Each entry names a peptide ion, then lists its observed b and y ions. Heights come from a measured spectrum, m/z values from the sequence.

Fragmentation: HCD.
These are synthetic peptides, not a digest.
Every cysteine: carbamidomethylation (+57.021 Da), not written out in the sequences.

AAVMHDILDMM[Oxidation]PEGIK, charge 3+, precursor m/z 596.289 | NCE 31
'143.081' '30' b2
'147.113' '48' y1
'159.113' '3' y3++
'242.150' '17' b3
'255.628' '1' b5++
'260.197' '13' y2
'272.160' '19' y5++
'313.142' '7' b6++
'317.218' '23' y3
'411.198' '11' y7++
'426.226' '9' b8++
'446.261' '10' y4
'483.739' '9' b9++
'510.249' '6' b5
'543.314' '100' y5
'581.796' '2' y10++
'625.276' '28' b6
'690.349' '27' y6
'707.839' '8' y12++
'738.360' '26' b7
'764.336' '4' b14++
'773.359' '3' y13++
'821.390' '15' y7
'822.893' '3' y14++
'851.444' '10' b8
'858.412' '2' y15++
'936.417' '39' y8
'966.471' '30' b9
'1049.501' '5' y9
'1097.512' '8' b10
'1244.547' '2' b11
'1277.612' '2' y11
'1341.600' '1' b12

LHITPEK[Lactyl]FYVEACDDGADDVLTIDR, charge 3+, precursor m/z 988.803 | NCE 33
'175.119' '89' y1
'251.150' '43' b2
'290.146' '35' y2
'364.234' '26' b3
'403.230' '23' y3
'446.250' '31' b7++
'465.282' '33' b4
'504.278' '81' y4
'519.785' '20' b8++
'601.316' '18' b9++
'617.362' '58' y5
'650.850' '9' b10++
'691.377' '11' b6
'716.430' '49' y6
'831.457' '47' y7
'891.493' '63' b7
'946.484' '74' y8
'1017.521' '22' y9
'1038.562' '100' b8
'1074.543' '77' y10
'1189.570' '58' y11
'1201.625' '75' b9
'1300.694' '40' b10
'1304.596' '66' y12
'1429.736' '29' b11
'1500.773' '21' b12

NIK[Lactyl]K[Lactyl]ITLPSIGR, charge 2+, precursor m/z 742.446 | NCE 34
'175.119' '21' y1
'228.134' '29' b2
'232.140' '11' y2
'372.224' '3' y7++
'428.250' '55' b3
'432.257' '4' y4
'529.309' '92' y5
'628.366' '12' b4
'628.882' '5' y10++
'642.393' '27' y6
'741.451' '5' b5
'743.441' '90' y7
'856.525' '100' y8
'1056.641' '99' y9
'1256.757' '55' y10

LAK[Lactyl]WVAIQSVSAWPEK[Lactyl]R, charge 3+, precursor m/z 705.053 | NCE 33
'175.119' '14' y1
'185.128' '5' b2
'301.169' '13' y4++
'371.218' '3' b6++
'375.235' '21' y2
'385.245' '23' b3
'394.208' '3' y5++
'427.760' '3' b7++
'473.243' '1' y7++
'491.790' '1' b8++
'504.278' '6' y3
'535.306' '4' b9++
'571.324' '10' b4
'601.330' '100' y4
'628.356' '8' b11++
'670.392' '19' b5
'722.383' '2' y12++
'741.429' '48' b6
'787.410' '47' y5
'854.513' '19' b7
'858.447' '26' y6
'945.479' '77' y7
'982.572' '10' b8
'1044.547' '11' y8
'1069.604' '3' b9
'1131.579' '21' y9
'1259.638' '4' y10
'1443.759' '2' y12

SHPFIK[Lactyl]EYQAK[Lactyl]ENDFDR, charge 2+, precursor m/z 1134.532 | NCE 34
'175.119' '30' y1
'225.098' '100' b2
'322.151' '9' b3
'437.214' '27' y3
'469.219' '17' b4
'582.303' '14' b5
'782.420' '11' b6
'795.327' '17' y6
'995.443' '22' y7
'1022.487' '8' y15++
'1066.480' '38' y8
'1194.539' '17' y9
'1357.602' '37' y10
'1486.645' '27' y11
'1686.761' '30' y12
'1799.845' '11' y13

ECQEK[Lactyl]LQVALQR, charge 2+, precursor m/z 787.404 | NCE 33
'175.119' '48' y1
'303.178' '20' y2
'416.262' '32' y3
'487.299' '73' y4
'586.367' '48' y5
'714.426' '100' y6
'827.510' '94' y7
'1027.626' '55' y8
'1156.668' '53' y9
'1284.727' '27' y10

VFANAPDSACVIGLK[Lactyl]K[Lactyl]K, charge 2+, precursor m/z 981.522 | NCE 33
'147.113' '10' y1
'247.144' '39' b2
'318.181' '26' b3
'347.229' '41' y2
'432.224' '16' b4
'503.261' '26' b5
'547.345' '45' y3
'600.314' '6' b6
'660.429' '15' y4
'717.451' '100' y5
'830.535' '44' y6
'929.603' '19' y7
'1415.699' '5' b14

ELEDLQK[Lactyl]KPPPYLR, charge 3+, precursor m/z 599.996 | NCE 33
'175.119' '12' y1
'243.134' '7' b2
'274.663' '1' y4++
'288.203' '2' y2
'323.190' '6' y5++
'371.716' '12' y6++
'435.763' '4' y7++
'451.266' '2' y3
'487.203' '1' b4
'535.821' '5' y8++
'548.319' '16' y4
'600.288' '4' b5
'645.372' '23' y5
'656.393' '6' y10++
'713.906' '10' y11++
'742.425' '100' y6
'778.428' '12' y12++
'870.520' '20' y7
'1070.636' '6' y8
'1198.694' '1' y9

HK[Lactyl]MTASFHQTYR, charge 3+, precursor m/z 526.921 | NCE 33
'175.119' '65' y1
'338.182' '61' y2
'352.677' '73' y5++
'439.230' '47' y3
'567.289' '100' y4
'621.290' '35' b10++
'621.290' '35' y10++
'641.308' '16' b5
'704.347' '44' y5
'721.348' '22' y11++
'851.416' '17' y6
'875.408' '25' b7
'938.448' '32' y7
'1009.485' '19' y8
'1110.533' '17' y9

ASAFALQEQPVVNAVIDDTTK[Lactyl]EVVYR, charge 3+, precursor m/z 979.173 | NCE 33
'175.119' '100' y1
'230.114' '12' b3
'338.182' '40' y2
'377.182' '20' b4
'437.251' '33' y3
'448.219' '23' b5
'536.319' '24' y4
'561.303' '26' b6
'665.362' '26' y5
'865.478' '95' y6
'946.463' '36' b9
'966.525' '32' y7
'1059.557' '25' y18++
'1067.573' '27' y8
'1182.600' '45' y9
'1297.627' '83' y10
'1410.711' '97' y11
'1509.780' '24' y12
'1694.859' '12' y14

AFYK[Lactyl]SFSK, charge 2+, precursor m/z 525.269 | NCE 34
'147.113' '11' y1
'219.113' '21' b2
'234.145' '18' y2
'381.213' '16' y3
'382.176' '1' b3
'416.216' '12' y6++
'452.216' '2' b7++
'468.245' '54' y4
'489.750' '3' y7++
'668.361' '55' y5
'831.425' '100' y6
'978.493' '7' y7

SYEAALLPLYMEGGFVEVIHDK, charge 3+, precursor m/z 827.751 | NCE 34
'147.113' '16' y1
'251.103' '97' b2
'262.140' '25' y2
'380.145' '49' b3
'399.199' '74' y3
'451.182' '30' b4
'512.283' '45' y4
'522.219' '22' b5
'611.351' '24' y5
'635.304' '30' b6
'680.832' '5' y12++
'740.394' '28' y6
'762.364' '12' y13++
'818.906' '8' y14++
'839.462' '27' y7
'867.432' '49' y15++
'923.974' '14' y16++
'986.531' '16' y8
'1043.552' '25' y9
'1100.573' '100' y10
'1229.616' '75' y11
'1360.657' '64' y12
'1523.720' '67' y13
'1636.804' '15' y14
'1733.857' '59' y15

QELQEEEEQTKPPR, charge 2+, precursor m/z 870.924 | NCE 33
'175.119' '24' y1
'258.108' '31' b2
'272.172' '12' y2
'369.224' '100' y3
'371.193' '21' b3
'497.319' '12' y4
'499.251' '3' b4
'598.367' '9' y5
'621.802' '3' y10++
'628.294' '4' b5
'685.831' '4' y11++
'726.426' '11' y6
'742.373' '10' y12++
'855.468' '17' y7
'984.511' '20' y8
'1113.553' '24' y9
'1242.596' '36' y10
'1370.655' '24' y11
'1483.739' '18' y12

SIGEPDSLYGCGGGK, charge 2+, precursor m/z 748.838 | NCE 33
'147.113' '9' y1
'201.123' '38' b2
'204.134' '3' y2
'258.145' '31' b3
'261.156' '5' y3
'318.177' '9' y4
'387.187' '5' b4
'478.208' '10' y5
'535.229' '39' y6
'555.748' '21' y11++
'599.267' '1' b6
'686.299' '1' b7
'698.293' '42' y7
'811.377' '10' y8
'898.409' '30' y9
'1013.436' '14' y10
'1110.488' '100' y11
'1239.531' '4' y12
'1296.552' '26' y13